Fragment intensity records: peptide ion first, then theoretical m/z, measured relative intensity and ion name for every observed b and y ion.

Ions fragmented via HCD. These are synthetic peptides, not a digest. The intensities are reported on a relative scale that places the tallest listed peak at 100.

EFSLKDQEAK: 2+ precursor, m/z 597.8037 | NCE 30
147.113	100	y1
218.150	59	y2
277.118	35	b2
364.150	14	b3
416.232	62	y7++
459.748	41	y8++
475.251	24	y4
533.282	28	y9++
590.278	54	y5
718.373	80	y6
720.356	17	b6
848.415	40	b7
918.489	70	y8

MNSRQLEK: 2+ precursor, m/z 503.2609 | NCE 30
147.113	100	y1
276.155	21	y2
617.282	18	b5
730.366	29	b6
760.431	22	y6
859.409	81	b7
874.474	33	y7

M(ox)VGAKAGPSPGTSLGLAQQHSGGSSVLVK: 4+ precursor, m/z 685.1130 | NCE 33
147.113	67	y1
246.181	49	y2
247.111	56	b2
304.133	19	b3
359.265	26	y3
364.692	5	b8++
375.170	15	b4
408.208	4	b9++
456.734	4	b10++
485.245	11	b11++
485.769	13	y10++
503.265	5	b5
545.366	5	y5
574.302	13	b6
579.285	11	b13++
609.330	6	y19+++
613.828	11	y12++
631.323	20	b7
635.827	8	b14++
641.681	23	y20+++
649.347	40	y13++
664.337	13	b15++
705.889	16	y14++
734.399	100	y15++
746.441	28	y8
788.427	7	y25+++
790.941	38	y16++
815.408	51	b9
831.114	25	y27+++
833.473	43	y9
834.457	48	y17++
864.446	8	b28+++
884.981	10	y18++
913.492	18	y19++
962.018	35	y20++
970.532	47	y10
1070.530	7	b12
1082.572	16	y23++
1098.590	12	y11
1226.649	9	y12
1297.686	12	y13
1467.791	6	y15

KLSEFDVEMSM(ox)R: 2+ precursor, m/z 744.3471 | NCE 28
175.119	22	y1
242.186	35	b2
329.218	10	b3
409.186	11	y3
458.261	17	b4
540.227	17	y4
605.329	6	b5
669.269	24	y5
680.300	3	y11++
720.356	30	b6
768.338	36	y6
883.365	34	y7
948.467	11	b8
1030.433	42	y8
1079.508	4	b9
1159.476	17	y9
1246.508	100	y10
1359.592	31	y11

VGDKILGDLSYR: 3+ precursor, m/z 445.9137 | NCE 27
157.097	10	b2
169.595	1	y2++
175.119	10	y1
213.111	3	y3++
257.155	1	b5++
269.653	7	y4++
272.124	2	b3
313.697	1	b6++
327.166	1	y5++
338.182	19	y2
342.208	1	b7++
355.677	1	y6++
399.721	8	b8++
400.219	13	b4
412.219	1	y7++
425.214	100	y3
456.263	1	b9++
468.761	1	y8++
499.779	1	b10++
513.303	20	b5
532.809	19	y9++
538.298	45	y4
581.311	2	b11++
590.322	13	y10++
618.833	100	y11++
626.387	7	b6
653.325	18	y5
683.409	4	b7
710.347	80	y6
798.436	28	b8
823.431	65	y7
911.520	1	b9
936.515	23	y8
1064.610	1	y9

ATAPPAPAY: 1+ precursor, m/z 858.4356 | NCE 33
173.092	1	b2
182.081	1	y1
244.129	1	b3
253.118	3	y2
341.182	4	b4
350.171	44	y3
421.208	5	y4
438.235	5	b5
509.272	7	b6
518.261	10	y5
606.325	1	b7
615.314	100	y6
677.362	1	b8
686.351	2	y7